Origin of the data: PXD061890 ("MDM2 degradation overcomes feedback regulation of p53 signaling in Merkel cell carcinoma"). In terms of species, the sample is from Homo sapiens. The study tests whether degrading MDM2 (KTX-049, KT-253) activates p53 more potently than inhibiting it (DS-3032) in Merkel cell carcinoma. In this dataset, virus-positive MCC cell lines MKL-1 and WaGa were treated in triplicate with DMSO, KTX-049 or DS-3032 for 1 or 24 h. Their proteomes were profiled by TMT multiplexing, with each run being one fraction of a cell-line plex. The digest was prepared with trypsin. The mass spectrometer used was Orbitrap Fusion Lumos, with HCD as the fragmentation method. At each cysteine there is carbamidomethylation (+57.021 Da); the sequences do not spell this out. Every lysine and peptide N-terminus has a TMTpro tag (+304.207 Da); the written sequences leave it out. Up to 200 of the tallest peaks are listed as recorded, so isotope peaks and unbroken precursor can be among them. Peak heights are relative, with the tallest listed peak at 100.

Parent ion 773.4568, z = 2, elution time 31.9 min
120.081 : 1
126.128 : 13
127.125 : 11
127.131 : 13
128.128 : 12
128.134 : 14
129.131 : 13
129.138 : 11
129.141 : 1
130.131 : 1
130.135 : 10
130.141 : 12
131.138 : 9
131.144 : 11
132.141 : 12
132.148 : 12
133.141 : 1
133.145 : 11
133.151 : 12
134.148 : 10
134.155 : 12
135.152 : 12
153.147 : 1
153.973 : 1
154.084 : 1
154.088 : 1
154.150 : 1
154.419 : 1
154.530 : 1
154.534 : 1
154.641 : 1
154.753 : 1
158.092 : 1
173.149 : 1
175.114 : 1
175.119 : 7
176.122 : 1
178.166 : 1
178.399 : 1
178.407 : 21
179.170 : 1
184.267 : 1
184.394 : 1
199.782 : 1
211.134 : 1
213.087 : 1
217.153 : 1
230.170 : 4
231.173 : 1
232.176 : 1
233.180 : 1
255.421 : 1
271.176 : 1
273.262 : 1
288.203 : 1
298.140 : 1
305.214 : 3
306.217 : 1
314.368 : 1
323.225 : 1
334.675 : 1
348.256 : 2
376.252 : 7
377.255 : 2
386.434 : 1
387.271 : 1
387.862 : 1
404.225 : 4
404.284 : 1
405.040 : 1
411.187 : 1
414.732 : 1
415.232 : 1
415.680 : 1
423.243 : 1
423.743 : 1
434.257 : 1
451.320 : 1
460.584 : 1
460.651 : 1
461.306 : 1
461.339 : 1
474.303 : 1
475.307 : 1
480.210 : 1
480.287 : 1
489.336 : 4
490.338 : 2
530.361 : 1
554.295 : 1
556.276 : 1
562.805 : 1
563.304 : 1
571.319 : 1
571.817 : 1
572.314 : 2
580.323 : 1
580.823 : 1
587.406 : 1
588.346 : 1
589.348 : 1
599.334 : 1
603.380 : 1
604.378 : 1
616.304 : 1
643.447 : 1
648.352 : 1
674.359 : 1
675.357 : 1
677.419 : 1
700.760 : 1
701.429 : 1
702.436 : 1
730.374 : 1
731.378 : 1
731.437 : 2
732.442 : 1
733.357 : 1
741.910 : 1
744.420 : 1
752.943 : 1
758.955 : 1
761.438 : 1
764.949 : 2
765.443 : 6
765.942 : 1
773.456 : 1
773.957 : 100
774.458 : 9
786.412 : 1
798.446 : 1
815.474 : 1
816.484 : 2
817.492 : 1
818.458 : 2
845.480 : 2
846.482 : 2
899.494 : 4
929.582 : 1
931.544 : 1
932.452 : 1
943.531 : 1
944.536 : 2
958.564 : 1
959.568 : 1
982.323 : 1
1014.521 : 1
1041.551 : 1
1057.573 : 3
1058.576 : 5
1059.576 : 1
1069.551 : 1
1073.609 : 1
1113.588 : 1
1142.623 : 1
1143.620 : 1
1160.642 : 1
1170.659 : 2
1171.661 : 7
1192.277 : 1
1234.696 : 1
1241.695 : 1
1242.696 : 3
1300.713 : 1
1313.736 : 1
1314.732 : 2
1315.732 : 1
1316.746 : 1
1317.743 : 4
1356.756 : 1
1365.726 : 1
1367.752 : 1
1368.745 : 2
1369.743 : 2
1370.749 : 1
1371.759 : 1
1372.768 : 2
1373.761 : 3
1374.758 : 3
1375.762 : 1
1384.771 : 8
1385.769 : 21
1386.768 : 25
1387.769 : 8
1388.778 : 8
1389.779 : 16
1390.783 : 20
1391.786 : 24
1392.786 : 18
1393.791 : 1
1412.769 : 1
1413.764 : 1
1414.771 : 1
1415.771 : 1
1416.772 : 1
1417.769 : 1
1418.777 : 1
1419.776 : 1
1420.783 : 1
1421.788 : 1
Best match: AINQNLNSVLR
Estimated confidence: high, 99%
Could also be: none found
Modifications: only the fixed ones | Chemical formula: C60[13C]7H117N19[15N]2O20 | Error: +2.0 ppm | Share of listed intensity explained: 39% | Backbone bonds with an ion: 10 of 10 | Protein match: Kinase D-interacting substrate of 220 kDa (KIDINS220, Q9ULH0) | Precursor neutral mass: 1544.899 Da
Peaks accounted for: 126.128 is tag reporter, 127.125 is tag reporter, 127.131 is tag reporter, 128.128 is tag reporter, 128.134 is tag reporter, 129.131 is tag reporter, 129.138 is tag reporter, 129.141 is tag reporter, 130.131 is tag reporter, 130.135 is tag reporter, 130.141 is tag reporter, 131.138 is tag reporter, 131.144 is tag reporter, 132.141 is tag reporter, 132.148 is tag reporter, 133.141 is tag reporter, 133.145 is tag reporter, 133.151 is tag reporter, 134.148 is tag reporter, 134.155 is tag reporter, 135.152 is tag reporter, 158.092 is y1-NH3, 175.119 is y1, 176.122 is y1 M+1, 271.176 is y2-NH3, 288.203 is y2, 305.214 is tag ion, 306.217 is tag ion M+1, 348.256 is a1, 376.252 is b1, 377.255 is b1 M+1, 387.271 is y3, 461.339 is a2, 474.303 is y4, 475.307 is y4 M+1, 489.336 is b2, 490.338 is b2 M+1, 571.319 is y5-NH3, 588.346 is y5, 589.348 is y5 M+1, 603.380 is b3, 604.378 is b3 M+1, 701.429 is y6, 731.437 is b4, 732.442 is b4 M+1, 764.949 is p-NH3++, 773.456 is p++, 798.446 is y7-NH3, 815.474 is y7, 845.480 is b5, 943.531 is y8, 958.564 is b6, 1057.573 is y9, 1142.623 is b8-NH3, 1170.659 is y10